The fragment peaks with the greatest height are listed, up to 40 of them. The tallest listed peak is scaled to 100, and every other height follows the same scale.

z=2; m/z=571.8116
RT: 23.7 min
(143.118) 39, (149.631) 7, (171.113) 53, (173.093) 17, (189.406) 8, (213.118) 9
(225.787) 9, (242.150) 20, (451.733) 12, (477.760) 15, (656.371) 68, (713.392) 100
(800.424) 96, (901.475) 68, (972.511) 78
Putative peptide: AVATSGPSSRPL [90%]
Mods: none; Formula: C48H83N15O17; Theoretical neutral mass: 1141.6091 Da; Error: -0.4 ppm; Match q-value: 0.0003; Cleavage: one end was not made by the enzyme
Fragment annotation:
y7 713.392
y8 800.424
y10 972.511
y9 901.475
y6 656.371
b2 171.113
a2 143.118
b3 242.150
internal-AT 173.093
y10-H2O^2+ 477.760

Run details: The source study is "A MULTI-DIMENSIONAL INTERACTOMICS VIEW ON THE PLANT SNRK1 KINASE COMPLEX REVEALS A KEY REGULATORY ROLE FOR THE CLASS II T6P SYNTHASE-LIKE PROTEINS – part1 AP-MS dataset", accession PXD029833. Origin (species): Arabidopsis thaliana. The peptides come from proteins digested with trypsin.